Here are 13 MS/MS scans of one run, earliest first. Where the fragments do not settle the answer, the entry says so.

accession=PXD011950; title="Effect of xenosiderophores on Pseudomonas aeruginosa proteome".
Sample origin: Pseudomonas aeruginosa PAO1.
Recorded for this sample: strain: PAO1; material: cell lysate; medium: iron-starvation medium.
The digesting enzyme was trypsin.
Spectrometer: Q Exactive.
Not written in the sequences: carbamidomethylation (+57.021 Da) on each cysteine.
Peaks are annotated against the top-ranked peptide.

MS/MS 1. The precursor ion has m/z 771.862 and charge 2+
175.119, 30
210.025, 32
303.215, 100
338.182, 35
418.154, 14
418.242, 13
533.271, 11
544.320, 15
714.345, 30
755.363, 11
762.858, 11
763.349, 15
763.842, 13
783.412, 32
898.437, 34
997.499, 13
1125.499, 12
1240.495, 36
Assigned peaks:
175.119,y1
303.215,y2
418.242,y3
533.271,y4
783.412,y6
898.437,y7
997.499,y8
714.345,y12^2
418.154,b4
1125.499,b10
1240.495,b11
762.858,p-18^2
763.349,p-17^2
Best hit: DSNTQVDHIDDKR (prob. 99%)

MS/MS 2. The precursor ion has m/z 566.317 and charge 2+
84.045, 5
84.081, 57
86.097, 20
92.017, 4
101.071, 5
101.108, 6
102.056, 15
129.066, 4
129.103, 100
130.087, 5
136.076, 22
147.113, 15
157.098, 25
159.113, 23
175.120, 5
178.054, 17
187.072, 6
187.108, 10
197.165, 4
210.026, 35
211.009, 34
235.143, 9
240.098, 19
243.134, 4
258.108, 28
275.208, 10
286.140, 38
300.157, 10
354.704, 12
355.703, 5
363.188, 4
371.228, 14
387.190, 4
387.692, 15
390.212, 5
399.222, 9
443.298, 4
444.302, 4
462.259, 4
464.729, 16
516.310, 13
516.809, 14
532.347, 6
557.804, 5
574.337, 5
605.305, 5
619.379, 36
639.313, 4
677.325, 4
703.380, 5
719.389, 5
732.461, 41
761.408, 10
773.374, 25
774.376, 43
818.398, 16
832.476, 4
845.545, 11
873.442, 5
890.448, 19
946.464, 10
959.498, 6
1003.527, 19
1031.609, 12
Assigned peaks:
147.113,y1
363.188,y3
462.259,y4
761.408,y7
890.448,y8
1003.527,y9
371.228,b3
129.103,y1-18
130.087,y1-17
101.108,a1
557.804,p-17^2
84.045,Imm-E-18
84.081,Imm-K-17
86.097,Imm-L/I
102.056,Imm-E
Best hit: KLEVAEVSEK (prob. 90%)
Probably co-isolated: VGEIISGTVKK (2+), giving b2 157.098, y2 275.208, b3 286.140, b4 399.222, y5 532.347, y6 619.379, y7 732.461, y8 845.545, y10 1031.609

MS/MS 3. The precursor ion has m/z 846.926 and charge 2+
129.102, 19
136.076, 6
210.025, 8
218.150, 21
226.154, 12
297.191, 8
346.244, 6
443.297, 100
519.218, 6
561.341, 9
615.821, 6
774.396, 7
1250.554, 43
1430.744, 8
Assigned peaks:
218.150,y2
346.244,y3
443.297,y4
774.396,y7
1250.554,b11
129.102,y1-18
226.154,PK internal
297.191,PKA internal
136.076,Imm-Y
Best hit: VYDGENLKDTDPKAK (prob. 90%)

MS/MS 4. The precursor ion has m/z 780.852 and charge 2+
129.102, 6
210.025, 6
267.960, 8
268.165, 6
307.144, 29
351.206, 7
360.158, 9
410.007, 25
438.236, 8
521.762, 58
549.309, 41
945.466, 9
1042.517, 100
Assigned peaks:
945.466,y8
1042.517,y9
521.762,y9^2
Best hit: MNDSAPPSNETEIR (prob. 60%)

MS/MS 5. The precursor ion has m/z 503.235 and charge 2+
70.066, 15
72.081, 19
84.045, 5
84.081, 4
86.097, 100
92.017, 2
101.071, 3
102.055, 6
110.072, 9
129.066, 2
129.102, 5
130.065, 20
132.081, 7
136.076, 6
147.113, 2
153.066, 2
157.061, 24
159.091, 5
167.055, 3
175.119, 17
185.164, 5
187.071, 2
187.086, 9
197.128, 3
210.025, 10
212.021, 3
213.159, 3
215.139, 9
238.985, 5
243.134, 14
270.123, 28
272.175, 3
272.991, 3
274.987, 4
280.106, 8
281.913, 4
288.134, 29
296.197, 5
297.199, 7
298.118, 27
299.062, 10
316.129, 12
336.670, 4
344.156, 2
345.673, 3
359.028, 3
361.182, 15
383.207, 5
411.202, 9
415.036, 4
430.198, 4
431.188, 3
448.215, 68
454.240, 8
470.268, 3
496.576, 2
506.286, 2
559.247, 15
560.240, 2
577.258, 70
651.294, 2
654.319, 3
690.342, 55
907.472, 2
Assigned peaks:
175.119,y1
361.182,y3
448.215,y4
577.258,y5
690.342,y6
345.673,y6^2
316.129,b2
344.156,y3-17
431.188,y4-17
559.247,y5-18
336.670,y6-18^2
298.118,b2-18
411.202,b3-18
102.055,a1
288.134,a2
187.071,GE internal
215.139,LE-28 internal
243.134,LE internal
84.045,Imm-E-18
86.097,Imm-L/I
159.091,Imm-W
Best hit: EWLESGER (prob. 99%)

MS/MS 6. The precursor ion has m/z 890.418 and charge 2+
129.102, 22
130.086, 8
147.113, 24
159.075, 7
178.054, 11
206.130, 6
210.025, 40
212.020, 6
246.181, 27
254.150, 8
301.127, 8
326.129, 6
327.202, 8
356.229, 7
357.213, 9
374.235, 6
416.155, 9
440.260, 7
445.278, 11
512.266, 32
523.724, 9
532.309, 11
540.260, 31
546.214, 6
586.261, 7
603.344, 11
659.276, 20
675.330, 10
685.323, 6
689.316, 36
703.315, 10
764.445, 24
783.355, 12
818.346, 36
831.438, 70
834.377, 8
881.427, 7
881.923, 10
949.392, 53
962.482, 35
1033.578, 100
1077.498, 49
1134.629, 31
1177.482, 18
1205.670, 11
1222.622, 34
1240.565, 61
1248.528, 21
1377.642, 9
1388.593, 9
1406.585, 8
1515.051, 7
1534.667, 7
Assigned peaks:
147.113,y1
246.181,y2
374.235,y3
445.278,y4
532.309,y5
603.344,y6
831.438,y8
962.482,y9
1077.498,y10
1240.565,y11
1377.642,y12
689.316,y12^2
783.355,y14^2
540.260,b5
703.315,b6
818.346,b7
949.392,b8
523.724,b9^2
1177.482,b10
1248.528,b11
1406.585,b13
1534.667,b14
129.102,y1-18
130.086,y1-17
356.229,y3-18
357.213,y3-17
254.150,b3-18
685.323,b6-18
659.276,b12-18^2
1388.593,b13-18
512.266,a5
675.330,a6
159.075,TG internal
301.127,HY internal
326.129,GMH internal
416.155,HYD internal
586.261,PMASAQ internal
Best hit: LTGMHYDMPMASAQVK (prob. 99%)
Probably co-isolated: TDNPFATPTAPVQPPAR (2+), giving y4 440.260, y7 764.445, y10 1033.578, y11 1134.629, y12 1205.670

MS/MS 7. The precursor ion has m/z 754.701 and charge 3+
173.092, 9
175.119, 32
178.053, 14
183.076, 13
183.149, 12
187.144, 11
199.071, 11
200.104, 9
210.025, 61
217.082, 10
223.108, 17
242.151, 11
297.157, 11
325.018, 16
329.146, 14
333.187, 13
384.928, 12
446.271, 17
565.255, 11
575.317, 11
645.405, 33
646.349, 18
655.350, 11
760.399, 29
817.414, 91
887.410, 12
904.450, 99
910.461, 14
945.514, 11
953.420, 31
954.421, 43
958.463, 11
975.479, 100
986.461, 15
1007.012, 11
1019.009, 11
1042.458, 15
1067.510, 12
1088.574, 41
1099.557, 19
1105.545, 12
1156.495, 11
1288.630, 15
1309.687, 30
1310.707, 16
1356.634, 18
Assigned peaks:
175.119,y1
333.187,y3
446.271,y4
575.317,y5
646.349,y6
760.399,y7
817.414,y8
904.450,y9
975.479,y10
1088.574,y11
887.410,b9
958.463,b10
183.076,b2-18
1156.495,b12-18
173.092,a2
199.071,DT-18 internal
217.082,DT internal
Best hit: EAADTINTAASEIASGNAELSAR (prob. 99%)

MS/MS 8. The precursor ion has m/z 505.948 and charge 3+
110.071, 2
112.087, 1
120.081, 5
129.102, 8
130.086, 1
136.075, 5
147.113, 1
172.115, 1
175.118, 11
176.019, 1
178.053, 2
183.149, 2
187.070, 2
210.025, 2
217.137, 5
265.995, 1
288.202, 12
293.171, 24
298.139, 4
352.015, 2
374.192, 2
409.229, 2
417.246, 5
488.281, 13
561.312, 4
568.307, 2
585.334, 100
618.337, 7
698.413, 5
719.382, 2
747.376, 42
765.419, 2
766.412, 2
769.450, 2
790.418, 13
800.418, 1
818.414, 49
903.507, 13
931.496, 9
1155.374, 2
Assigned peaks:
175.118,y1
288.202,y2
417.246,y3
488.281,y4
585.334,y5
293.171,y5^2
698.413,y6
769.450,y7
561.312,b5
618.337,b6
747.376,b7
374.192,b7^2
818.414,b8
931.496,b9
568.307,y5-17
719.382,a7
790.418,a8
903.507,a9
187.070,GE internal
298.139,PAE internal
112.087,Imm-R-17
120.081,Imm-F
Best hit: RLFSGGEALPAELR (prob. 99%)

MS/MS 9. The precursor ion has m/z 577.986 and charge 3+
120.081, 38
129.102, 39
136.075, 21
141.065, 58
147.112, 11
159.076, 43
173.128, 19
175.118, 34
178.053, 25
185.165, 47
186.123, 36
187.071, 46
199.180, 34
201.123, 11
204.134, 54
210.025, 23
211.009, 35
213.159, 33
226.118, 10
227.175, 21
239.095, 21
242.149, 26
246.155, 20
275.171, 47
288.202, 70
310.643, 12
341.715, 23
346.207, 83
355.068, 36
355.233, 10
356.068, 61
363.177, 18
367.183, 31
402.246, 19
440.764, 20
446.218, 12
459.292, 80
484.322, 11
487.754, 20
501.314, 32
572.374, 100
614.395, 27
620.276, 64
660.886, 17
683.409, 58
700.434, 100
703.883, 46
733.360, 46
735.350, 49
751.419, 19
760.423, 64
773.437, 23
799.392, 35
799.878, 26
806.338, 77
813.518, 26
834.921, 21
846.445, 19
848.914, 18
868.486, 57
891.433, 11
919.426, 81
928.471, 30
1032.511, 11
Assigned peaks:
147.112,y1
204.134,y2
275.171,y3
346.207,y4
459.292,y5
572.374,y6
700.434,y7
813.518,y8
660.886,y13^2
773.437,y15^2
187.071,b2
620.276,b6
310.643,b6^2
806.338,b8
919.426,b9
1032.511,b10
129.102,y1-18
186.123,y2-18
683.409,y7-17
159.076,a2
891.433,a9
199.180,LL-28 internal
226.118,PQ internal
227.175,LL internal
242.149,LQ internal
355.233,LLQ internal
363.177,PQH internal
Best hit: ADPQHAGELLQLLAAGK (prob. 99%)

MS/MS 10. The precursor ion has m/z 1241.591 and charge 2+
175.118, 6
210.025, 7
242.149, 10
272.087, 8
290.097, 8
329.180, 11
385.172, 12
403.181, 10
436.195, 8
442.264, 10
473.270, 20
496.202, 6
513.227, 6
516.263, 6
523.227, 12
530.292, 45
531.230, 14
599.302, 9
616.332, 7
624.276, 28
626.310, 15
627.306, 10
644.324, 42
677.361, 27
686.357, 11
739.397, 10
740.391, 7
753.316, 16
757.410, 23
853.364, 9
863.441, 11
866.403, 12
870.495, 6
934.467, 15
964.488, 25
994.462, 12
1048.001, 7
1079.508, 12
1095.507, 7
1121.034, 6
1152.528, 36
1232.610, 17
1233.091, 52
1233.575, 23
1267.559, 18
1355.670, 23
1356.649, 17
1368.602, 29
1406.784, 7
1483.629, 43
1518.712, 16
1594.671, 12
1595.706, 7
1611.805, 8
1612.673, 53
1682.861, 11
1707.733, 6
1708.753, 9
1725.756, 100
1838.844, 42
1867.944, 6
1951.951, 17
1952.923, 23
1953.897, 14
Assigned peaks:
175.118,y1
436.195,y3
523.227,y4
624.276,y5
753.316,y6
866.403,y7
994.462,y8
1095.507,y9
1152.528,y10
1267.559,y11
1368.602,y12
1483.629,y13
1612.673,y14
1725.756,y15
1838.844,y16
290.097,b3
403.181,b4
644.324,b6
757.410,b7
870.495,b8
1594.671,y14-18
1707.733,y15-18
272.087,b3-18
385.172,b4-18
513.227,b5-18
626.310,b6-18
739.397,b7-18
616.332,a6
242.149,LQ internal
329.180,SLQ internal
442.264,SLQL internal
Best hit: SDSLQLILEDTDGTQLETSCTR (prob. 99%)
Probably co-isolated: ELEQDGQAQKIYDTWFGPQTK (2+), giving y4 473.270, y5 530.292, y6 677.361, y7 863.441, y8 964.488, y9 1079.508, b13 1518.712, y13 1611.805, y14 1682.861

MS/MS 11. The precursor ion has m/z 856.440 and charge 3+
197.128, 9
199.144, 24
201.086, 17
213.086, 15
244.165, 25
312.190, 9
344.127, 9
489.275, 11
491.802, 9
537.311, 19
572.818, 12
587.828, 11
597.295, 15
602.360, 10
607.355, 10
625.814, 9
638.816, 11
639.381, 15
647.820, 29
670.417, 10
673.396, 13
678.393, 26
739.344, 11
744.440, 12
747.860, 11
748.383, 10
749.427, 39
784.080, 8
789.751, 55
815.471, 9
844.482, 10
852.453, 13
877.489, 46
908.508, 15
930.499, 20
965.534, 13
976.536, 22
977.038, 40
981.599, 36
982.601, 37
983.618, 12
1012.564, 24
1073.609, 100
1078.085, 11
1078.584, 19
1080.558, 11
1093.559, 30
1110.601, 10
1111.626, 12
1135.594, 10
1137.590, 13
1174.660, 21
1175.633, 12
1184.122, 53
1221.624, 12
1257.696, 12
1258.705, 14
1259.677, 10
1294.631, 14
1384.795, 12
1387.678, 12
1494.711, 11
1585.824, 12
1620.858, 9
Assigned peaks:
607.355,y5
678.393,y6
749.427,y7
877.489,y8
1073.609,y10
537.311,y10^2
1174.660,y11
587.828,y11^2
1384.795,y13
844.482,y15^2
908.508,y16^2
977.038,y17^2
1012.564,y18^2
1078.085,y19^2
1135.594,y20^2
1184.122,y21^2
789.751,y21^3
201.086,b2
1494.711,b13
747.860,b13^2
739.344,b13-17^2
197.128,PV internal
213.086,PD internal
312.190,PLT internal
344.127,PDM internal
1078.584,y19^2 M+1
Best hit: AEPDMAHQRFPLTPVQAAYVLGR (prob. 90%)

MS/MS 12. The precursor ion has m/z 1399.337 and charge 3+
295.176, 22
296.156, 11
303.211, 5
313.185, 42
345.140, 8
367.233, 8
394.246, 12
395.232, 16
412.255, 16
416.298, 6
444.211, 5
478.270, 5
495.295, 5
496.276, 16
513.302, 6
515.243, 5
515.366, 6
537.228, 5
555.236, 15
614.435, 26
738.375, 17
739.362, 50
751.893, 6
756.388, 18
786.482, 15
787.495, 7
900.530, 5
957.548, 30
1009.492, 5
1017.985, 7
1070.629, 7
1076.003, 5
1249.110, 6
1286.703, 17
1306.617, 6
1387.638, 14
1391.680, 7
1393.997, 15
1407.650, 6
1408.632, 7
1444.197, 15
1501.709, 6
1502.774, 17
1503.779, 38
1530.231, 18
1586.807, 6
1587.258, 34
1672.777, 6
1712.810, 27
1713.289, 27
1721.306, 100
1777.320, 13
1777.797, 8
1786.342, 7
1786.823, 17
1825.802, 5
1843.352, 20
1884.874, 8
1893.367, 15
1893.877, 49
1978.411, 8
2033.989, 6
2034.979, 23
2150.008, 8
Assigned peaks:
303.211,y2
416.298,y3
515.366,y4
614.435,y5
786.482,y7
900.530,y8
957.548,y9
1070.629,y10
1286.703,y12
1502.774,y14
751.893,y14^2
2033.989,y18
313.185,b3
412.255,b4
513.302,b5
756.388,b7
295.176,b3-18
394.246,b4-18
395.232,b4-17
495.295,b5-18
496.276,b5-17
738.375,b7-18
739.362,b7-17
345.140,TNE internal
444.211,VTNE internal
555.236,PGDLGD internal
Best hit: QIAVTNEPGDLGDLYNSFLDCEEISESELGNGDVVIKR (prob. 90%)

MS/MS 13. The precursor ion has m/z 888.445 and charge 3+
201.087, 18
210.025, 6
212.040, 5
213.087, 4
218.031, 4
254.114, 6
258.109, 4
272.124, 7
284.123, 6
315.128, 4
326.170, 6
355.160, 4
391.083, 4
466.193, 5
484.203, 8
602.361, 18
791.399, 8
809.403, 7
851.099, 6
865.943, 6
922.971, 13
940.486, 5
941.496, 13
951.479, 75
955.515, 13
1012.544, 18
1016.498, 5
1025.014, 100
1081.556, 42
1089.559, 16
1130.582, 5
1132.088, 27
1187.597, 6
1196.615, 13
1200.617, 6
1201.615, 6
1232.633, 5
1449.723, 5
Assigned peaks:
602.361,y6
809.403,y14^2
865.943,y15^2
922.971,y16^2
951.479,y17^2
1025.014,y18^2
1081.556,y19^2
1132.088,y20^2
201.087,b2
272.124,b3
1016.498,y18-17^2
1187.597,y21-18^2
254.114,b3-18
484.203,b5-18
Best hit: EAAETLFGNLFFSAERYDLSAVGR (prob. 90%)